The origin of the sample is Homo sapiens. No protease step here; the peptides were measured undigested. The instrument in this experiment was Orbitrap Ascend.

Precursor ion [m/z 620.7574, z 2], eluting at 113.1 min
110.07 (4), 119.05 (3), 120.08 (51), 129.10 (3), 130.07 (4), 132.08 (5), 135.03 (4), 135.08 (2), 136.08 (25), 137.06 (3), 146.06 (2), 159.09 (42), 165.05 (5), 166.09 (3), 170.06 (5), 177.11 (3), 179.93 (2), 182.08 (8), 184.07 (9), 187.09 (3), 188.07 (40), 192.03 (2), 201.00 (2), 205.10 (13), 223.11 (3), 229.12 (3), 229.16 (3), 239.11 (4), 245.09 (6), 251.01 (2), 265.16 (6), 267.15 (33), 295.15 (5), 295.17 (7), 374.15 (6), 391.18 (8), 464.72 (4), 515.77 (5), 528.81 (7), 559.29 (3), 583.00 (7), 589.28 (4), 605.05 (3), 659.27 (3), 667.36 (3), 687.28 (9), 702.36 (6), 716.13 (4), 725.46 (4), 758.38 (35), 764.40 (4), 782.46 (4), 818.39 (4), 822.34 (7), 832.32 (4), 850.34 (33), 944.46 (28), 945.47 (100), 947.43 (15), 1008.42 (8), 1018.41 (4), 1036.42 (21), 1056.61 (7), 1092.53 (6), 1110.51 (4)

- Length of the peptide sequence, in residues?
  Number of residues: 9.

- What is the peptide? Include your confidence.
  THDEGFYWW (confidence 99%)

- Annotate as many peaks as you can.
  m/z 110.07: imm(H)
m/z 120.08: imm(F)
m/z 136.08: imm(Y)
m/z 159.09: imm(W)
m/z 187.09: y1-H2O
m/z 205.10: y1
m/z 239.11: b2
m/z 391.18: y2
m/z 687.28: b6
m/z 822.34: a7
m/z 832.32: b7-H2O
m/z 850.34: b7
m/z 1008.42: a8
m/z 1018.41: b8-H2O
m/z 1036.42: b8

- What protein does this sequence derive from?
  WD repeat-containing protein 89 (WDR89, Q96FK6), residues 236 to 244.

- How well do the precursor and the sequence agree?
  The calculated m/z equals 620.7565; accordingly, the error equals +1.4 ppm.